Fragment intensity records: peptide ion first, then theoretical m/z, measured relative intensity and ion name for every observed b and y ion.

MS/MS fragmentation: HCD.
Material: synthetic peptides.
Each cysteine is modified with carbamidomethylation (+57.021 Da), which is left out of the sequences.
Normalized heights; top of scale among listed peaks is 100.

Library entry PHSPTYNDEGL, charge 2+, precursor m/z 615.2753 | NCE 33
132.102 57 y1
189.123 74 y2
235.119 100 b2
318.166 4 y3
322.151 34 b3
399.182 11 b7^2+
419.204 2 b4
433.193 4 y4
456.696 29 b8^2+
520.251 26 b5
521.217 4 b9^2+
683.315 21 b6
797.358 19 b7
908.400 3 y8
912.385 51 b8
995.432 3 y9
1041.427 32 b9
1098.449 33 b10

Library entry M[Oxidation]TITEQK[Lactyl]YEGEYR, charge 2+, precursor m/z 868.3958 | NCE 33
175.119 91 y1
249.090 100 b2
338.182 61 y2
362.174 43 b3
463.222 18 b4
524.246 99 y4
542.255 75 b8^2+
653.289 30 y5
744.354 21 y11^2+
816.352 70 y6
1016.468 38 y7
1144.527 50 y8
1374.617 67 y10

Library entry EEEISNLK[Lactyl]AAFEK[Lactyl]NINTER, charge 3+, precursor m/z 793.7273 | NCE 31
175.119 82 y1
259.092 6 b2
260.130 8 y4^2+
304.162 40 y2
388.135 29 b3
405.209 100 y3
473.751 9 y7^2+
501.219 4 b4
508.251 22 b8^2+
519.252 69 y4
611.807 11 y9^2+
632.336 53 y5
682.844 13 y11^2+
702.294 28 b6
746.379 52 y6
815.378 34 b7
946.495 98 y7
987.986 35 b16^2+
1075.538 69 y8
1125.566 10 y18^2+
1222.606 30 y9
1293.643 6 y10
1304.637 4 b11
1364.680 79 y11

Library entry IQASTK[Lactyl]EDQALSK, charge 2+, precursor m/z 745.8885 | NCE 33
147.113 37 y1
234.145 23 y2
242.150 100 b2
313.187 23 b3
347.229 17 y3
400.219 8 b4
418.266 14 y4
501.267 6 b5
546.325 19 y5
661.352 17 y6
790.394 20 y7
945.452 5 b8
990.510 22 y8
1091.558 21 y9
1178.590 42 y10
1249.627 76 y11

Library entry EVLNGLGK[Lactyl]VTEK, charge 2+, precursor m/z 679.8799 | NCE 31
147.113 49 y1
229.118 82 b2
276.155 19 y2
342.202 11 b3
377.203 31 y3
423.750 1 y7^2+
456.245 2 b4
476.271 22 y4
509.282 5 y9^2+
513.267 5 b5
542.306 2 b10^2+
565.824 1 y10^2+
676.388 8 y5
733.409 100 y6
846.493 21 y7
883.488 2 b8
903.515 59 y8
1017.557 55 y9
1083.604 1 b10
1130.642 26 y10

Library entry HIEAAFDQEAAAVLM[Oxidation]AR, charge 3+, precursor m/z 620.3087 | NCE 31
175.119 100 y1
226.119 7 b4^2+
246.156 22 y2
251.150 14 b2
303.176 2 y5^2+
335.171 6 b6^2+
338.694 5 y6^2+
374.213 5 y7^2+
380.193 29 b3
392.685 19 b7^2+
393.191 10 y3
451.230 26 b4
506.276 43 y4
521.235 52 b9^2+
522.267 39 b5
556.754 2 b10^2+
592.273 66 b11^2+
605.344 26 y5
627.791 2 b12^2+
669.330 17 y12^2+
669.336 17 b6
676.381 43 y6
704.848 2 y13^2+
740.367 5 y14^2+
747.418 31 y7
784.362 29 b7
818.455 52 y8
912.421 25 b8
947.498 8 y9
1041.464 3 b9
1112.501 4 b10
1254.575 2 b12

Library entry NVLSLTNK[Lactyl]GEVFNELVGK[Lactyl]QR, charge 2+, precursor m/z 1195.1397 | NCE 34
175.119 100 y1
214.119 46 b2
303.178 13 y2
327.203 28 b3
414.235 7 b4
560.315 60 y4
659.383 13 y5
772.468 17 y6
901.510 10 y7
1015.553 22 y8
1088.584 10 y18^2+
1162.621 81 y9
1261.690 25 y10
1390.733 12 y11
1447.754 91 y12
1761.913 27 y14
1862.961 28 y15

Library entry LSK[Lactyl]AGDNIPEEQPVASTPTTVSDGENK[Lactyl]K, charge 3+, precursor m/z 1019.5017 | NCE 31
147.113 9 y1
201.123 7 b2
347.229 39 y2
401.239 9 b3
436.230 4 b8^2+
461.272 8 y3
472.277 15 b4
624.309 38 y11^2+
644.325 5 b6
647.336 77 y5
674.833 4 y12^2+
726.354 7 b13^2+
753.868 3 y14^2+
758.368 46 b7
762.363 4 y6
811.407 17 b15^2+
849.395 89 y7
871.452 76 b8
948.463 7 y8
1004.497 3 b19^2+
1093.527 42 y20^2+
1150.559 4 y10
1226.590 10 b11
1247.611 100 y11
1264.604 9 y23^2+
1348.659 6 y12
1354.649 48 b12
1355.638 17 b26^2+
1451.701 6 b13
1506.728 17 y14
1550.770 5 b14
1621.807 5 b15
1702.849 6 y16

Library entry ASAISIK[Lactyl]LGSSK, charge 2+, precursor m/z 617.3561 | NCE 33
147.113 7 y1
159.076 9 b2
230.114 18 b3
234.145 5 y2
321.177 7 y3
343.198 4 b4
378.198 21 y4
402.745 2 y7^2+
430.230 2 b5
446.261 2 y8^2+
491.282 25 y5
502.803 2 y9^2+
691.398 31 y6
804.483 21 y7
891.515 100 y8
1004.599 17 y9
1075.636 9 y10

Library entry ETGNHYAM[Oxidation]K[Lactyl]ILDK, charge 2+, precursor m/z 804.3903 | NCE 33
147.113 99 y1
262.140 100 y2
375.224 61 y3
488.308 22 y4
539.221 29 b5
560.740 18 b9^2+
603.813 15 y9^2+
688.424 12 y5
702.284 37 b6
773.321 16 b7
835.459 20 y6
906.496 14 y7
920.357 35 b8
1069.560 34 y8
1120.473 21 b9
1233.557 17 b10
1461.668 13 b12

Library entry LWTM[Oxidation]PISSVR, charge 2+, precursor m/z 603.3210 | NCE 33
175.119 26 y1
300.171 19 b2
329.698 6 y6^2+
361.219 4 y3
401.218 5 b3
403.215 4 y7^2+
448.251 10 y4
658.388 100 y6
805.424 15 y7
906.471 35 y8

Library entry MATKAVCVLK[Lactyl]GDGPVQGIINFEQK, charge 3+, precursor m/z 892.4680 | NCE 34
147.113 9 y1
275.171 19 y2
404.214 15 y3
538.790 5 y9^2+
551.282 29 y4
636.851 10 y11^2+
665.325 60 y5
751.386 4 y14^2+
778.409 66 y6
851.444 5 y15^2+
891.493 15 y7
948.515 100 y8
957.520 9 y17^2+
1076.573 41 y9
1175.642 7 y10
1272.695 22 y11
1329.716 29 y12
1444.743 9 y13
1501.765 48 y14
1701.881 9 y15
1814.965 4 y16

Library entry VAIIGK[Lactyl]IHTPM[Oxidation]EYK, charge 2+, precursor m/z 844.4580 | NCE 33
147.113 23 y1
171.113 70 b2
284.197 100 b3
310.176 41 y2
397.281 10 b4
439.219 4 y3
454.302 5 b5
461.210 3 y7^2+
586.254 4 y4
617.810 4 y9^2+
646.321 30 y10^2+
654.419 27 b6
683.307 93 y5
702.863 28 y11^2+
759.405 13 y12^2+
767.503 7 b7
784.355 38 y6
794.924 11 y13^2+
904.561 11 b8
921.413 54 y7
1005.609 20 b9
1034.498 30 y8
1234.614 12 y9
1291.635 64 y10
1378.740 8 b12
1404.719 29 y11
1517.803 7 y12